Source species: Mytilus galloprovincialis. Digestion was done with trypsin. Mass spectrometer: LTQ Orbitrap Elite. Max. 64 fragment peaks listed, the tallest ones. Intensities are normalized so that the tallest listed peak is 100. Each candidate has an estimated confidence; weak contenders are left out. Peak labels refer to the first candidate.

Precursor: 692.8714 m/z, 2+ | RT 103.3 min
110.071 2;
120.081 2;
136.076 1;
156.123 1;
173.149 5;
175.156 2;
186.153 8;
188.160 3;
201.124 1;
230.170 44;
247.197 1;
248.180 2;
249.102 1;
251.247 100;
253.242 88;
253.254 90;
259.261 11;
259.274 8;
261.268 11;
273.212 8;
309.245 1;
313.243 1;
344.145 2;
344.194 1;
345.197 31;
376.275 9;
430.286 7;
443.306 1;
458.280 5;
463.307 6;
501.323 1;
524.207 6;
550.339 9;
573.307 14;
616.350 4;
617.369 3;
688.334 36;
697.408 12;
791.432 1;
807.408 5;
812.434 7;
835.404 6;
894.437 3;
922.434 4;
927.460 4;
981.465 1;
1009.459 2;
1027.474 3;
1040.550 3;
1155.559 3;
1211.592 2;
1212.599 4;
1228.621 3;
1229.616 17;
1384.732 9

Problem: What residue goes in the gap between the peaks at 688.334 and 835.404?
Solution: The residue matching the gap of 147.070 is phenylalanine (F), residue mass 147.068.

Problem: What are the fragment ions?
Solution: 120.08 immonium F; 230.17 tag ion; 344.15 int IDD; 345.20 b1; 376.28 y1; 430.29 a2; 458.28 b2; 463.31 y2; 550.34 y3; 573.31 b3; 688.33 b4; 697.41 y4; 807.41 a5; 812.43 y5; 835.40 b5; 894.44 a6; 922.43 b6; 927.46 y6; 981.47 a7; 1009.46 b7; 1040.55 y7; 1384.73 parent

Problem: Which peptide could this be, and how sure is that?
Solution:
#1 (tmt)-DIDDFSSK(tmt) - 99%

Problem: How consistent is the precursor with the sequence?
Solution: With a calculated m/z of 692.8717, the error comes to -0.4 ppm.

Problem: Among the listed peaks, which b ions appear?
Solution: b1, b2, b3, b4, b5, b6 and b7.